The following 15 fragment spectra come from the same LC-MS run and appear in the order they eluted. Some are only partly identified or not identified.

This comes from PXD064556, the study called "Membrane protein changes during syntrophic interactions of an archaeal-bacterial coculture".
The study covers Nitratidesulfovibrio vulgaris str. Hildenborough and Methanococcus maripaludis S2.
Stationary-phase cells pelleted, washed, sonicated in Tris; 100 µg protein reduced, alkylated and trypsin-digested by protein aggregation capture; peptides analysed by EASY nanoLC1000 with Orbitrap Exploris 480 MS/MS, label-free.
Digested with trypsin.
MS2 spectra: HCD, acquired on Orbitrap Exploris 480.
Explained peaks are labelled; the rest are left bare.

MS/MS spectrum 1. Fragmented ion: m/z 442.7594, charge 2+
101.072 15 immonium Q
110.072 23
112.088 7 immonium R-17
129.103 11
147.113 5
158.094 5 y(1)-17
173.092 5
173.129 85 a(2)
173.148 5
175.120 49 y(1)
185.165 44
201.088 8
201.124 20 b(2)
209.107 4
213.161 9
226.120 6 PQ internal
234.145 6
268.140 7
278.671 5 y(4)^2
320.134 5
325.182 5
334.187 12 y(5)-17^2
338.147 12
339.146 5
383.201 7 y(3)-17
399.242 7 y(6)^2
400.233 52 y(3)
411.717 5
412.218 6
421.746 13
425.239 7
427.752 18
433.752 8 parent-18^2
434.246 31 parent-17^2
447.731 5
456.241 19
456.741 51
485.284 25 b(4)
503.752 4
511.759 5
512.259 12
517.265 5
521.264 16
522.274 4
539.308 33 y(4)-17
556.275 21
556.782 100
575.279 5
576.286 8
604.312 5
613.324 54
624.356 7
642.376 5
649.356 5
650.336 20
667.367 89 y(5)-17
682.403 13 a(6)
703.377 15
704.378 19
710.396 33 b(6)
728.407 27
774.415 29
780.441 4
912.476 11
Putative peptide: SLQRPQR (confidence 0.75)

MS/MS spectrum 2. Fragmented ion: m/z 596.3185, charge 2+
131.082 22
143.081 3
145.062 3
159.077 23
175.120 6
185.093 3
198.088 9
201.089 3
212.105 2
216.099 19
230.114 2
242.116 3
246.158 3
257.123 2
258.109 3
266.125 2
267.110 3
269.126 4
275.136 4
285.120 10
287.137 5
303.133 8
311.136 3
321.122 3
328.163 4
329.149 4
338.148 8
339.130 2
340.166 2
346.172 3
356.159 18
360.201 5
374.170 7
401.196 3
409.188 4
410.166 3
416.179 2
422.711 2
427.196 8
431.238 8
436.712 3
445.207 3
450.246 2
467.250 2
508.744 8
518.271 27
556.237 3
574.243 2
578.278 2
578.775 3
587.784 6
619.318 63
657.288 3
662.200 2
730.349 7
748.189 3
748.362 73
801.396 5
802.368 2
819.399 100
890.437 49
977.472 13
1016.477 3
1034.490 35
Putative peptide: unassigned
Several fragments fit a peptide of similar m/z: SAGSAAETSANAR (2+), giving b(2) 159.077, y(1) 175.120, b(3) 216.099, y(2) 246.158, b(4) 303.133, y(3) 360.201, b(5) 374.170, y(4) 431.238, b(6) 445.207, y(5) 518.271, b(7) 574.243, y(6) 619.318, y(7) 748.362, y(8) 819.399, y(9) 890.437, y(11) 1034.490

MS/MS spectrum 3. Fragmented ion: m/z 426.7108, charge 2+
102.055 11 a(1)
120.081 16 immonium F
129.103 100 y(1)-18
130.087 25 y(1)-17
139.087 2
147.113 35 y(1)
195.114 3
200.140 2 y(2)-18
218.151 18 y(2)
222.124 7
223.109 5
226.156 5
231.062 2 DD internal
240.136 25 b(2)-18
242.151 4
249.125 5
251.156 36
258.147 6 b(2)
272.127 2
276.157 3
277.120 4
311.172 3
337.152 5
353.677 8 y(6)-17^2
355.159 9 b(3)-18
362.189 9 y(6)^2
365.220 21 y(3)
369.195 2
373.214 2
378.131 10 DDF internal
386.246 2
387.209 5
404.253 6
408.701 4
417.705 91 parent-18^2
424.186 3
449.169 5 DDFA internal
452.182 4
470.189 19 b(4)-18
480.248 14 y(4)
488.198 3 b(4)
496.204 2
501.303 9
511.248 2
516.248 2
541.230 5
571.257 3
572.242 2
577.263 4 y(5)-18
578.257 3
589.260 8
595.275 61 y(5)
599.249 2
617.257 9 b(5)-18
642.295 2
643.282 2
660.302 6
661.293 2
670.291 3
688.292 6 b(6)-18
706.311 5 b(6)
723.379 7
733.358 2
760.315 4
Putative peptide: EKDDFAK (confidence 0.98)
Calculated mass: 851.4025 Da
Intensity explained: 74%
Residues whose order the peaks leave open: none

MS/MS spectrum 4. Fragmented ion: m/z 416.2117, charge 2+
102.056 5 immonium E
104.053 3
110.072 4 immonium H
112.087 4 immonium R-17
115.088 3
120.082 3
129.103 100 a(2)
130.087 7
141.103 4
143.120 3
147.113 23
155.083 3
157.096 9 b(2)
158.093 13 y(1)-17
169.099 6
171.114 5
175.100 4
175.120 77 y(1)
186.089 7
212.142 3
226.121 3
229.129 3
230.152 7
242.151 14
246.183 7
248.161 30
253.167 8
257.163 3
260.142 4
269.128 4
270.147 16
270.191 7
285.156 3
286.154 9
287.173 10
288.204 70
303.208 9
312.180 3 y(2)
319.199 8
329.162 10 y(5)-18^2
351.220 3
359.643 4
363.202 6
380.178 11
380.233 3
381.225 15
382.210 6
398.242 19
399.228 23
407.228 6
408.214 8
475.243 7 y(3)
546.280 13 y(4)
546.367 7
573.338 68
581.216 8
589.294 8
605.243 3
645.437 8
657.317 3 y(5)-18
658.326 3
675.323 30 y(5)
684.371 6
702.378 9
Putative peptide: GVEAYHR (confidence 0.75)

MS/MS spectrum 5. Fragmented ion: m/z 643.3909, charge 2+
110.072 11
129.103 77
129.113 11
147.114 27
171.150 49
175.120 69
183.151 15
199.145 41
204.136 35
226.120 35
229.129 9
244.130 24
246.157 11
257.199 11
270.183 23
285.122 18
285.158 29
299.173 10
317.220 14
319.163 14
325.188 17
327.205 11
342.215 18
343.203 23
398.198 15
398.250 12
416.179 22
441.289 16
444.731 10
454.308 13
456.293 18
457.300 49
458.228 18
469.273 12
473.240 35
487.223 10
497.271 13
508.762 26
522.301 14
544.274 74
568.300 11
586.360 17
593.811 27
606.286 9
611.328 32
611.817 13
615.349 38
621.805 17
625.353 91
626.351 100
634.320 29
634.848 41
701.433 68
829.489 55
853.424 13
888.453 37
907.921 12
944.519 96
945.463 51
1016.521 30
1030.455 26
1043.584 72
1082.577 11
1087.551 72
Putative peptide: no peptide assigned

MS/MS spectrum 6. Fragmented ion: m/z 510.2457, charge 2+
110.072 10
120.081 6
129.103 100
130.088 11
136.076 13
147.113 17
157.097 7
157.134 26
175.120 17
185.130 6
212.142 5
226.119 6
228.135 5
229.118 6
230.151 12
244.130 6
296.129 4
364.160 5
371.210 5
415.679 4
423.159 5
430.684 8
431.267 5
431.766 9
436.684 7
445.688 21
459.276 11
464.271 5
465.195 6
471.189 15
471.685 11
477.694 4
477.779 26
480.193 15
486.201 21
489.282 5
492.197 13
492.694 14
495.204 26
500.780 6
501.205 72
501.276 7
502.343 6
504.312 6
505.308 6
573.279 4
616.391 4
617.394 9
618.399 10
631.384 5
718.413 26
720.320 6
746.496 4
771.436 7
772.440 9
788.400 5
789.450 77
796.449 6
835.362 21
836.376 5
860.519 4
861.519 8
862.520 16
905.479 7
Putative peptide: no peptide assigned

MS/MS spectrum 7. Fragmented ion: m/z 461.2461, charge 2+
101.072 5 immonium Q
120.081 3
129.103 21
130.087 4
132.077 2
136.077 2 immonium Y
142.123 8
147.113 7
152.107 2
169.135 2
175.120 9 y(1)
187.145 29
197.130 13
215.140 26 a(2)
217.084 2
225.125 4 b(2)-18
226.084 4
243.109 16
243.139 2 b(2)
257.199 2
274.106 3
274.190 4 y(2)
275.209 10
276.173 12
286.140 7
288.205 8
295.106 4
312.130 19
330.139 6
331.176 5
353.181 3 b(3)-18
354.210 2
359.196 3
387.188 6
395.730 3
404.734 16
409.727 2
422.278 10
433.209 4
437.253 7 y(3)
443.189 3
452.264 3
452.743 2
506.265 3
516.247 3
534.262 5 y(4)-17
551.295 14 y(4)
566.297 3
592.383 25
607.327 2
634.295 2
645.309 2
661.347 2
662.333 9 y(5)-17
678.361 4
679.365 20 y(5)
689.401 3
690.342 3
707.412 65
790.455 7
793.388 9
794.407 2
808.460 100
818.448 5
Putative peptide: ELQNYVR (confidence 0.85)
Calculated mass: 920.4716 Da
Intensity explained: 19%
Residues whose order the peaks leave open: E1-L2
Probably mixed in: ITDGLFKK (2+), giving y(1) 147.113, y(2) 275.209, b(4) 387.188, y(3) 422.278, y(5) 592.383, y(6) 707.412, y(7) 808.460

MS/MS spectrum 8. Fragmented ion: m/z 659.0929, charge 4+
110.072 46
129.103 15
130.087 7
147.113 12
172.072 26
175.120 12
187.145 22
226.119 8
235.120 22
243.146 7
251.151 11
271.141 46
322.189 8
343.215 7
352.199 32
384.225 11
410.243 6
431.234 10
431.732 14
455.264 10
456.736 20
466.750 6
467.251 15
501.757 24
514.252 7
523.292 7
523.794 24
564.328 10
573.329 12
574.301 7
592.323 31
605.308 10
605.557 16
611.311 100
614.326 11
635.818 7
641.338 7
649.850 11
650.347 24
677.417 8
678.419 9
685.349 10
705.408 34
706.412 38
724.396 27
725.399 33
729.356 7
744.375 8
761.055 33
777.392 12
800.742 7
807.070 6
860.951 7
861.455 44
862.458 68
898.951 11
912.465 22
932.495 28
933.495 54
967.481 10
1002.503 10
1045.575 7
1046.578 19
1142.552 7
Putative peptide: unassigned
Several fragments fit a peptide of similar m/z: GNVLAHIPAHMR (2+), giving b(2) 172.072, y(1) 175.120, b(3) 271.141, b(4) 384.225, b(5) 455.264, y(4) 514.252, b(6) 592.323, y(5) 611.311, b(7) 705.408, y(6) 724.396, y(7) 861.455, y(8) 932.495, y(9) 1045.575

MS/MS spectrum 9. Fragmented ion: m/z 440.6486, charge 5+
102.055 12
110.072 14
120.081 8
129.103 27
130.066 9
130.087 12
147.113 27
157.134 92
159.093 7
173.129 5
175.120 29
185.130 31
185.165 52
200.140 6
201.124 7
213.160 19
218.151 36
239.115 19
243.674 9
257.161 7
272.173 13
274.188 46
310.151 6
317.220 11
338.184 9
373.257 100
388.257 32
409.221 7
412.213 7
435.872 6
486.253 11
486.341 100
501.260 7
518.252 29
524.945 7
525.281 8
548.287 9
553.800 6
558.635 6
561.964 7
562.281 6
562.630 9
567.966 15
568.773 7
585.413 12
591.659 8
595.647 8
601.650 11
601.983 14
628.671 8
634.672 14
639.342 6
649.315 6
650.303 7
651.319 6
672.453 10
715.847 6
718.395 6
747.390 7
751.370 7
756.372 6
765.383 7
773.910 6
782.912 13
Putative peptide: no reliable match

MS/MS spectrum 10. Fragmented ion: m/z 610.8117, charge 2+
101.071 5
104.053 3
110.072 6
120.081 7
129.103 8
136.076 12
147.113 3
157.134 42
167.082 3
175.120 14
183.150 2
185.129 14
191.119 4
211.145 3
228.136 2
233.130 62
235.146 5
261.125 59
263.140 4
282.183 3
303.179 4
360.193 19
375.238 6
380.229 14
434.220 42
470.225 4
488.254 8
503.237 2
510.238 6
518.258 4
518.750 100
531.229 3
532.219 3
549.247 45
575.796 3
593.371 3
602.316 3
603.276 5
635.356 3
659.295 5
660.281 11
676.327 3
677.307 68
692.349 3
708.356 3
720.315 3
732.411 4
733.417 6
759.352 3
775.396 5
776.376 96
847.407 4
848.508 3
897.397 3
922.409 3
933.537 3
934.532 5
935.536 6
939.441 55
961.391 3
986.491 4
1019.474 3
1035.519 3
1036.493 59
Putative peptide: unassigned

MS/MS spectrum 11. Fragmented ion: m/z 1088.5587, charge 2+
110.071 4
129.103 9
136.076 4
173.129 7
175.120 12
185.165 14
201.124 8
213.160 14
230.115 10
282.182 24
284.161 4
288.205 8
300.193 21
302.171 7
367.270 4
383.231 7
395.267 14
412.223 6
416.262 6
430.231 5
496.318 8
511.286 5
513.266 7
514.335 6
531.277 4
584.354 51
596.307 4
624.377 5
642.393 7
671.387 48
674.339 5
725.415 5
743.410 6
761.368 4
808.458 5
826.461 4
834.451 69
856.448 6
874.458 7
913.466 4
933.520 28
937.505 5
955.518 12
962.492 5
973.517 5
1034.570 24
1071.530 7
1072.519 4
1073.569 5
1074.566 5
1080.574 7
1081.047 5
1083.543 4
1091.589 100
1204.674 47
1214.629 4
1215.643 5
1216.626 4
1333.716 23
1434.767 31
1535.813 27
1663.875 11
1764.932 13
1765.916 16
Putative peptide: unknown

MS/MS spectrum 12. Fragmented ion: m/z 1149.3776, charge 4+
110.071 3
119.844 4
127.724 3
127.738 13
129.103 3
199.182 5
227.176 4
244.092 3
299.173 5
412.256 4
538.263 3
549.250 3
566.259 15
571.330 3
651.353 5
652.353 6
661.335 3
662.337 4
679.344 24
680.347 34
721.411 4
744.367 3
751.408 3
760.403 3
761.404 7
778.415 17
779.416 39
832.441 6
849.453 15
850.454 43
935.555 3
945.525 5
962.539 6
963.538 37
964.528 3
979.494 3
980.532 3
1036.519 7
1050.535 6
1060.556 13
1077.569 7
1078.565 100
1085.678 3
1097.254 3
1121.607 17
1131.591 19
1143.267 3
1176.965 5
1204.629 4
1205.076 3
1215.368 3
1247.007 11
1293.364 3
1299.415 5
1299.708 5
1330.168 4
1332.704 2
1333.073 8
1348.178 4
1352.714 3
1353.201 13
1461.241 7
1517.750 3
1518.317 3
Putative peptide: none found

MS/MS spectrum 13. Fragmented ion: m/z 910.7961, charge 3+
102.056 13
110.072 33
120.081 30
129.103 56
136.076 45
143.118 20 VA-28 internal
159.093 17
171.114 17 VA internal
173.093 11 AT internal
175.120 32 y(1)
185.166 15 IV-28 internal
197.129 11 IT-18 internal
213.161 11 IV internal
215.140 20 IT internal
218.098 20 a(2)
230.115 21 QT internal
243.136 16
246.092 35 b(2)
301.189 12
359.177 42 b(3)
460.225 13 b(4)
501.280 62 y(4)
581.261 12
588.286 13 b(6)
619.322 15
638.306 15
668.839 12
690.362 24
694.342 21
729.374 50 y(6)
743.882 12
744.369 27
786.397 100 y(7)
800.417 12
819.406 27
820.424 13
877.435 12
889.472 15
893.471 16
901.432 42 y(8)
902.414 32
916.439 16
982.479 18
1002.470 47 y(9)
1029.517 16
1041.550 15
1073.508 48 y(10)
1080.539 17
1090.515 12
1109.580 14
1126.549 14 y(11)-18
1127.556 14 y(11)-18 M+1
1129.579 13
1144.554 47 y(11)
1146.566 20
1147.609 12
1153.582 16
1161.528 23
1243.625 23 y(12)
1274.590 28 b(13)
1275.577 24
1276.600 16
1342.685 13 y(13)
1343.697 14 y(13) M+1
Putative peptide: NMITGAAQMDGAIIVVAATDGPMPQTR via the M+1 peak (confidence 0.90)
Calculated mass: 2728.3346 Da
Intensity explained: 52%
Residues whose order the peaks leave open: N1-M2, G5-A6, A7-I13, P22-M23, P24-T26

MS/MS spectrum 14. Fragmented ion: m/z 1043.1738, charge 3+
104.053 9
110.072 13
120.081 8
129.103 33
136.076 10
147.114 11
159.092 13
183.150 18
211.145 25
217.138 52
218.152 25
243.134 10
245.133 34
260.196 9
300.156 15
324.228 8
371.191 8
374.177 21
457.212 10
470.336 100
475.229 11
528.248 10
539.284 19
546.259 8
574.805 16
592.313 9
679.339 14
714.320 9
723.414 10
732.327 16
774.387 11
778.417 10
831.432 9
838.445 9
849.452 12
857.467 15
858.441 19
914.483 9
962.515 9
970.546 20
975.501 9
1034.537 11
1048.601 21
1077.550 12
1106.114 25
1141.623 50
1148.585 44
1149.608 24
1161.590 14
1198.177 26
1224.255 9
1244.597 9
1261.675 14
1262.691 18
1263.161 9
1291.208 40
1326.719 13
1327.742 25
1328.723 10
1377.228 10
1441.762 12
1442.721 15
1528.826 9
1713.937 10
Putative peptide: no peptide assigned

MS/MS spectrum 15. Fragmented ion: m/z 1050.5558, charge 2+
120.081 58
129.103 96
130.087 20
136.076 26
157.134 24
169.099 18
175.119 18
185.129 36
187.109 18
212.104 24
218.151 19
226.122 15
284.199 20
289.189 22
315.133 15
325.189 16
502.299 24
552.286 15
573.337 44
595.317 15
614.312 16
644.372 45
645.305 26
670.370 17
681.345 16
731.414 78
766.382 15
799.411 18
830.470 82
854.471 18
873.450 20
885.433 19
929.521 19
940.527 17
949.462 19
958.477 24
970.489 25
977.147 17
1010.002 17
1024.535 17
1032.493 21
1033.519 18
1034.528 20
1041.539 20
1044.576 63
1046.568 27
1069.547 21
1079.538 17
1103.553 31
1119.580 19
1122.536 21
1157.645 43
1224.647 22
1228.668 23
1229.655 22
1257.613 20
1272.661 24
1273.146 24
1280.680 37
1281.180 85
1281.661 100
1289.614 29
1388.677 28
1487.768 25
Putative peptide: no reliable match